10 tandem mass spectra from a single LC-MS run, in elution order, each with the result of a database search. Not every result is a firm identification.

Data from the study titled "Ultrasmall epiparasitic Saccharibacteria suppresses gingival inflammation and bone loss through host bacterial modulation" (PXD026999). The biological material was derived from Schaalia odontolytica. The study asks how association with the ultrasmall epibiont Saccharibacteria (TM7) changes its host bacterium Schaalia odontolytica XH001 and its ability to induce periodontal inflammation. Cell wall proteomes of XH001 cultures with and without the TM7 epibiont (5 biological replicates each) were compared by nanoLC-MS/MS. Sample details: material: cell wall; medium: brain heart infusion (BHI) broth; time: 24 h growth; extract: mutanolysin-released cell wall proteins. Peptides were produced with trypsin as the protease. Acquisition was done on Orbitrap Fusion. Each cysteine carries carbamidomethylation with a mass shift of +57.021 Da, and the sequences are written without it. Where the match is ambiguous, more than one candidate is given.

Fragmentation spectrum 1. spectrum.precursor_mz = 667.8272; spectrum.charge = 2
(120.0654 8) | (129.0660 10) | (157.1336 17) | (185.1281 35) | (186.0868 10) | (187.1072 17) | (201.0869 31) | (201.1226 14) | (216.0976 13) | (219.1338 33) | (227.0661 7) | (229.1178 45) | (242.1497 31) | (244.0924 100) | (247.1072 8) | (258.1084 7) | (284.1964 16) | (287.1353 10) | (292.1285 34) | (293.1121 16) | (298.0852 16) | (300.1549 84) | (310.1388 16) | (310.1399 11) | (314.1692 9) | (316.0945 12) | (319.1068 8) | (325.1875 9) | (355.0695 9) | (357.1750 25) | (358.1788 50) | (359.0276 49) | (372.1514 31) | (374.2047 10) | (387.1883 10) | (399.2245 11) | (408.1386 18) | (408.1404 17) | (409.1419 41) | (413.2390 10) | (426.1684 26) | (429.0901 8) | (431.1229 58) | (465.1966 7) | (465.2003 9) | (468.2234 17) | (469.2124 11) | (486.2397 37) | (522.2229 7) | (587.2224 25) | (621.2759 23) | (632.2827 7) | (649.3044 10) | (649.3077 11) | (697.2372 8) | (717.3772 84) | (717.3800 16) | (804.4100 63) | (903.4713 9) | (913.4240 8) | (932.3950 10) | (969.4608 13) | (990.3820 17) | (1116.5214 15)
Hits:
1. ALVEASDGSTGQVT, probability 0.90
Interpreted peaks: 185.1281 -> b(2), 219.1338 -> y(2), 157.1336 -> a(2), 284.1964 -> b(3), 1116.5214 -> b(12), 201.1226 -> y(2)-H2O, 387.1883 -> y(4)-NH3, 413.2390 -> b(4), 913.4240 -> b(10)-H2O, 120.0654 -> y(1), 632.2827 -> y(7)-NH3

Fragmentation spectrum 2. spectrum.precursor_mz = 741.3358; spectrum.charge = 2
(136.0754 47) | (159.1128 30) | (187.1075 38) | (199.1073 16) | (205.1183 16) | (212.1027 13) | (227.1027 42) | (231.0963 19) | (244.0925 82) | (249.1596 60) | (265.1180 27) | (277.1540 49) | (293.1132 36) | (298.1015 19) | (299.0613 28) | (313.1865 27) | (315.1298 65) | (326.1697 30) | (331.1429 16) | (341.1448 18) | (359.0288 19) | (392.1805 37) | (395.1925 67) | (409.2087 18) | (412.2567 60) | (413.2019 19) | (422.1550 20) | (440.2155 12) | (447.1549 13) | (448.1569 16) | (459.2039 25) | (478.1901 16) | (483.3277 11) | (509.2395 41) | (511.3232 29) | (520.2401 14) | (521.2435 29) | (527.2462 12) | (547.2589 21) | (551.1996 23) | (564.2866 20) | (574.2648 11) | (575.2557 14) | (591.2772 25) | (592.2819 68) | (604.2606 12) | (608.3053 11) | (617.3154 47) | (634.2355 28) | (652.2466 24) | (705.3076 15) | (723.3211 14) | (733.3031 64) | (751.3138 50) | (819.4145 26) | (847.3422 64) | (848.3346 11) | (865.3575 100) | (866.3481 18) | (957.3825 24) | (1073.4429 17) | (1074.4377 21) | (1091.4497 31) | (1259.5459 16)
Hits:
1. YEEETVNPEVSVS, probability 0.99
Interpreted peaks: 865.3575 -> b(7), 733.3031 -> b(6)-H2O, 847.3422 -> b(7)-H2O, 751.3138 -> b(6), 136.0754 -> Imm-Y, 617.3154 -> y(6), 187.1075 -> y(2)-H2O, 293.1132 -> b(2), 1091.4497 -> b(9), 326.1697 -> int(PEV), 634.2355 -> b(5)-H2O, 265.1180 -> a(2), 652.2466 -> b(5), 551.1996 -> b(4), 1074.4377 -> b(9)-H2O iso1, 422.1550 -> b(3), 413.2019 -> int(PEVS), 341.1448 -> int(NPE), 1073.4429 -> b(9)-H2O, 1259.5459 -> b(11)-H2O, 205.1183 -> y(2), 723.3211 -> a(6), 440.2155 -> int(VNPE), 848.3346 -> b(7)-NH3

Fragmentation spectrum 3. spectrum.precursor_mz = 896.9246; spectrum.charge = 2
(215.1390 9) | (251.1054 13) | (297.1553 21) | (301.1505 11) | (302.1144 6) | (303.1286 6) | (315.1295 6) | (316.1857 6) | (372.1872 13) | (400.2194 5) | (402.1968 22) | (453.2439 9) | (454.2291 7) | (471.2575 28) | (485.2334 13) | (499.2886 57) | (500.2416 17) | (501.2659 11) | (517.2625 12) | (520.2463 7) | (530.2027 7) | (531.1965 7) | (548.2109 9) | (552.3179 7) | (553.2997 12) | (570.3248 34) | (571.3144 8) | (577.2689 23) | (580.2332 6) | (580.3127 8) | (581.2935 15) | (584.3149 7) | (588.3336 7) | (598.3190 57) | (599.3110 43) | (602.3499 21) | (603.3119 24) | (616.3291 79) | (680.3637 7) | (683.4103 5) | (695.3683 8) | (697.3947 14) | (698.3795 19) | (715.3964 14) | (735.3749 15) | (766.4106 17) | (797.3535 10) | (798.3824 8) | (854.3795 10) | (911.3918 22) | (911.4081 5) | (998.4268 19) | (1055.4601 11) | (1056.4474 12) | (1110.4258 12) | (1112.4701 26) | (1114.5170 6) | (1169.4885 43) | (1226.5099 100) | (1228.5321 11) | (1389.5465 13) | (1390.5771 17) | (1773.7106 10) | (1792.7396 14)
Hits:
1. VSQGVVIGDGSDVGGGASTM, probability 0.90
Interpreted peaks: 570.3248 -> b(6), 471.2575 -> b(5), 297.1553 -> b(3)-H2O, 251.1054 -> y(2), 372.1872 -> b(4), 553.2997 -> b(6)-NH3, 1110.4258 -> y(13), 453.2439 -> b(5)-H2O, 454.2291 -> b(5)-NH3, 552.3179 -> b(6)-H2O, 1114.5170 -> b(12), 580.2332 -> y(7), 683.4103 -> b(7)

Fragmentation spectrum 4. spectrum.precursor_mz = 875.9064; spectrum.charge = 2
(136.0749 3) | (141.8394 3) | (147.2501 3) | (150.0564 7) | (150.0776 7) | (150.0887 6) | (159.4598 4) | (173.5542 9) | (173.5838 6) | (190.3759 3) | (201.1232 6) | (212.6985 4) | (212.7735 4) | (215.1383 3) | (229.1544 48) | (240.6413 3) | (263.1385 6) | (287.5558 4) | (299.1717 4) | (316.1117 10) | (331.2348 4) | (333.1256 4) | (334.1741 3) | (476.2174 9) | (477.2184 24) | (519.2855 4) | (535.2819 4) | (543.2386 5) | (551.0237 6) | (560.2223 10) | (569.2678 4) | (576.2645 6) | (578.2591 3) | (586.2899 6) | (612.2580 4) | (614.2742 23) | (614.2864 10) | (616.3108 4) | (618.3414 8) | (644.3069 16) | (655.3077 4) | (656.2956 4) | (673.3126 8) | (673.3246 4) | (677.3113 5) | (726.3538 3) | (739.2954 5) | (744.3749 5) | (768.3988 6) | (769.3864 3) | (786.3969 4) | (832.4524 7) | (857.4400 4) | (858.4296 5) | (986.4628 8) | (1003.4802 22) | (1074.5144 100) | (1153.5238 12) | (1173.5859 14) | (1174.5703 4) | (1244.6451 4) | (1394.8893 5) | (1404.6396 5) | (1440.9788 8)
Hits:
1. SSATCAVAQPGADSTATR, probability 0.80
Interpreted peaks: 1074.5144 -> y(11), 1003.4802 -> y(10), 1173.5859 -> y(12), 1404.6396 -> y(14), 299.1717 -> int(VAQ), 535.2819 -> y(5)

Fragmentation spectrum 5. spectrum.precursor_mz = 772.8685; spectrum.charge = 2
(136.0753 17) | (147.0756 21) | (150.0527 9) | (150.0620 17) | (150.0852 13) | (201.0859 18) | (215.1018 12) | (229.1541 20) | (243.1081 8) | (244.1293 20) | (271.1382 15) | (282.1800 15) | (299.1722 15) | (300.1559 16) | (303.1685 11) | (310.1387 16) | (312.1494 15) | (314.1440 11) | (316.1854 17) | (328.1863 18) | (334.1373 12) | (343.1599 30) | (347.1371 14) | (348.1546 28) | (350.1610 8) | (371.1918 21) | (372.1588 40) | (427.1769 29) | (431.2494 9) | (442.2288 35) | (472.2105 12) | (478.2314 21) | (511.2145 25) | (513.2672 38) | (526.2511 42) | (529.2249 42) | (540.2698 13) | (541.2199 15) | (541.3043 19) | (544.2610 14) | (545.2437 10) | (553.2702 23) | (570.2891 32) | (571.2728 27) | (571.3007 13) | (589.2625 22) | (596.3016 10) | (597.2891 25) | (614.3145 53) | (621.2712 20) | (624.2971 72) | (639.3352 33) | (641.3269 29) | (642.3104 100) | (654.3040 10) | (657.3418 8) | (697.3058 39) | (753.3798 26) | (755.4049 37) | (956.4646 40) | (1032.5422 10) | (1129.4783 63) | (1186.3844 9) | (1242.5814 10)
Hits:
1. ELM(ox)AQPDVDGGLVGGA, probability 0.55
Interpreted peaks: 1129.4783 -> b(11), 956.4646 -> y(11), 372.1588 -> b(3)-H2O, 589.2625 -> b(5), 147.0756 -> y(2), 303.1685 -> y(4)

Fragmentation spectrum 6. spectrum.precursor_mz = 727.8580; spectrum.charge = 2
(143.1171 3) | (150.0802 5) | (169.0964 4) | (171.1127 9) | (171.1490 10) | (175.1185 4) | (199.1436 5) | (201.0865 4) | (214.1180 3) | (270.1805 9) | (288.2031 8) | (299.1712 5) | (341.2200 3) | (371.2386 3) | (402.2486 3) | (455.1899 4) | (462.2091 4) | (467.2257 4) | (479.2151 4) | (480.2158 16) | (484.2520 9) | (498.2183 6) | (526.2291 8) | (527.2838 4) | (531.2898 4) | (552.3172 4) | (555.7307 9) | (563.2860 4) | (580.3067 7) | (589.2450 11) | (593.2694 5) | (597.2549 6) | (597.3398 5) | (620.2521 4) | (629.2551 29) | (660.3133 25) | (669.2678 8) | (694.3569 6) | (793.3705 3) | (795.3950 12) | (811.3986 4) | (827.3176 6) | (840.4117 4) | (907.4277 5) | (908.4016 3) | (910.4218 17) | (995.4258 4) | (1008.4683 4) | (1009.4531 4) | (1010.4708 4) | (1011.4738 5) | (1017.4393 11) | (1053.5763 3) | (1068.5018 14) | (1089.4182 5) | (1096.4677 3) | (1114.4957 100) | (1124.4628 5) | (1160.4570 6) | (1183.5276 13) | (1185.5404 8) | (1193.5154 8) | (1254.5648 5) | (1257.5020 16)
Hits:
1. VAVAPGGQDPCDLR, probability 0.99
Interpreted peaks: 1114.4957 -> y(10), 660.3133 -> y(5), 795.3950 -> b(9), 1017.4393 -> y(9), 171.1127 -> b(2), 270.1805 -> b(3), 288.2031 -> y(2), 1185.5404 -> y(11), 593.2694 -> y(11)^2, 455.1899 -> int(PGGQD), 552.3172 -> b(7), 175.1185 -> y(1), 143.1171 -> a(2), 341.2200 -> b(4), 1096.4677 -> y(10)-H2O

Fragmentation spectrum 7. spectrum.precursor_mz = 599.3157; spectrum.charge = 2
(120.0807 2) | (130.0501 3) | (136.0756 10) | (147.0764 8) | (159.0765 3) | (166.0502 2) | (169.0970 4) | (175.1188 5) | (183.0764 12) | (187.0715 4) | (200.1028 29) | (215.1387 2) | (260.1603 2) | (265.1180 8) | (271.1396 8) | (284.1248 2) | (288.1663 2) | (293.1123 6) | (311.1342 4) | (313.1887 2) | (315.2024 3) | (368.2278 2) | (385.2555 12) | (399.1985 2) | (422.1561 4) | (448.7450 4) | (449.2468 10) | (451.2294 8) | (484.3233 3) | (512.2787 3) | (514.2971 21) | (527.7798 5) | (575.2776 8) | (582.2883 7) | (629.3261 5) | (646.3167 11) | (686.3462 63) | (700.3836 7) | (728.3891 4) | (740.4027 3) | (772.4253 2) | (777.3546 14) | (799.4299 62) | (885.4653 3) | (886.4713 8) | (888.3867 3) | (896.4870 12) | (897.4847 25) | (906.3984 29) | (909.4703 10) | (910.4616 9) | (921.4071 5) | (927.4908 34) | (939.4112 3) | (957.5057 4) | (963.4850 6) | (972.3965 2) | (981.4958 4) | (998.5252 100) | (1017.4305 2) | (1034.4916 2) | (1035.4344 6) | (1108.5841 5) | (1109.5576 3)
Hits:
1. AQAQLGDEPIR, probability 0.99
Interpreted peaks: 998.5252 -> y(9), 686.3462 -> y(6), 799.4299 -> y(7), 927.4908 -> y(8), 200.1028 -> b(2), 514.2971 -> y(4), 183.0764 -> b(2)-NH3, 385.2555 -> y(3), 909.4703 -> y(8)-H2O, 910.4616 -> y(8)-NH3, 271.1396 -> b(3), 629.3261 -> y(5), 175.1188 -> y(1), 981.4958 -> y(9)-NH3, 1109.5576 -> y(10)-NH3, 512.2787 -> b(5), 399.1985 -> b(4), 313.1887 -> int(AQL), 368.2278 -> y(3)-NH3

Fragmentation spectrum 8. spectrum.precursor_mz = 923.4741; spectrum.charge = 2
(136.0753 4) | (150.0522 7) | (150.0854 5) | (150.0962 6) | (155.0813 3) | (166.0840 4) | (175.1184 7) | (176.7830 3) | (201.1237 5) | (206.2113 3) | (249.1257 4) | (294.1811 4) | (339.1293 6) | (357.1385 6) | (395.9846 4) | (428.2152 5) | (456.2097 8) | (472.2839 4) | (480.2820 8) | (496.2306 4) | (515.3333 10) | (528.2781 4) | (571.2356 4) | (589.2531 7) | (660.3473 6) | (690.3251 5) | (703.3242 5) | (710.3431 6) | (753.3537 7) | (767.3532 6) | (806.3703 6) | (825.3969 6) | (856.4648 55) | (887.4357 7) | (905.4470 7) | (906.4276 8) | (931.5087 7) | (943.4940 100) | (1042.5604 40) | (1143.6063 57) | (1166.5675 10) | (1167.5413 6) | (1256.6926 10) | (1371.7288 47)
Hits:
1. DGTTVDLTVSPVTGAQGAR as its M+1 isotope, probability 0.90
Interpreted peaks: 943.4940 -> y(10), 1143.6063 -> y(12), 856.4648 -> y(9), 1371.7288 -> y(14), 1042.5604 -> y(11), 1256.6926 -> y(13), 456.2097 -> b(5)-H2O, 589.2531 -> b(6), 175.1184 -> y(1), 357.1385 -> b(4)-H2O, 660.3473 -> y(7), 201.1237 -> int(TV), 571.2356 -> b(6)-H2O

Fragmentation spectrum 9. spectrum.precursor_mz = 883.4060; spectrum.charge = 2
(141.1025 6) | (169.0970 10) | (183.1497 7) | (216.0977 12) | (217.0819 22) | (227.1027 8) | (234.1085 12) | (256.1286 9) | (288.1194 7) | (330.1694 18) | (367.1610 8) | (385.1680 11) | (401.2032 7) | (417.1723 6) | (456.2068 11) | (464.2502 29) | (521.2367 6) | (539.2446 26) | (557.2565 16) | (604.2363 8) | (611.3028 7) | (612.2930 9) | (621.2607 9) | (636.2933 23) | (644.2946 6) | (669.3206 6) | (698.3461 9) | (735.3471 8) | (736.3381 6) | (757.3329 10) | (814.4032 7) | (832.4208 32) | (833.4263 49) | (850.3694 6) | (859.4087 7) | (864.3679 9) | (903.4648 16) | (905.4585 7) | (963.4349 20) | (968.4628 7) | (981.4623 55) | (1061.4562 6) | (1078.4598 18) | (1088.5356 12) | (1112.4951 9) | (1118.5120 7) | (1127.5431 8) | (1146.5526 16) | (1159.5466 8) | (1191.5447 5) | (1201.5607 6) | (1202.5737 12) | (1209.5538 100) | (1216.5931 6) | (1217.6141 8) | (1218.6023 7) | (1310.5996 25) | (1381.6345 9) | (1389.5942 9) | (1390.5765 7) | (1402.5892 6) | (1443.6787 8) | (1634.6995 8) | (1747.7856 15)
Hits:
1. SELAAGTGPDVFWSNTN, probability 0.90
Interpreted peaks: 217.0819 -> b(2), 330.1694 -> b(3), 216.0977 -> y(2)-H2O, 234.1085 -> y(2), 612.2930 -> b(7)-H2O, 621.2607 -> y(5), 604.2363 -> y(5)-NH3, 1127.5431 -> b(12)-H2O, 401.2032 -> b(4), 850.3694 -> y(7)-NH3, 669.3206 -> b(8)-H2O, 417.1723 -> y(4)-H2O

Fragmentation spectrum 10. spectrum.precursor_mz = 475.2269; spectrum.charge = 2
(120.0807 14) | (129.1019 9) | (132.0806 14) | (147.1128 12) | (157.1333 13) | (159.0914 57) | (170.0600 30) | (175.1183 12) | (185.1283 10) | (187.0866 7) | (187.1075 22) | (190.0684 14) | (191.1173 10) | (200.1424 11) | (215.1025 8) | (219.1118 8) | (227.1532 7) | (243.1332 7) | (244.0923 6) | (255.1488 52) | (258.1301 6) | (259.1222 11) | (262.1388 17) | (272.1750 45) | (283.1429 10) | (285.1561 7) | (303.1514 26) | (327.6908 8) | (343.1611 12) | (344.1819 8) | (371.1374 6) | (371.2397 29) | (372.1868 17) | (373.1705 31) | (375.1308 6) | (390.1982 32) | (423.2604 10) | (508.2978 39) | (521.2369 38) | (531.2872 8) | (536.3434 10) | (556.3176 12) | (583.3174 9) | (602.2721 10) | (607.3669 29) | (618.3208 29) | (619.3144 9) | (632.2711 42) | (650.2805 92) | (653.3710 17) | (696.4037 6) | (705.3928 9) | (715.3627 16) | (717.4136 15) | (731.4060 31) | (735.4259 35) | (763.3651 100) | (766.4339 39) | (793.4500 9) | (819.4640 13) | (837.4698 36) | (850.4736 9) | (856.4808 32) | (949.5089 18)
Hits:
1. WLEMQDK, probability 0.99
Interpreted peaks: 763.3651 -> y(6), 650.2805 -> y(5), 159.0914 -> Imm-W, 272.1750 -> a(2), 632.2711 -> y(5)-H2O, 521.2369 -> y(4), 390.1982 -> y(3), 373.1705 -> y(3)-NH3, 372.1868 -> y(3)-H2O, 262.1388 -> y(2), 147.1128 -> y(1), 129.1019 -> y(1)-H2O, 375.1308 -> int(MQD)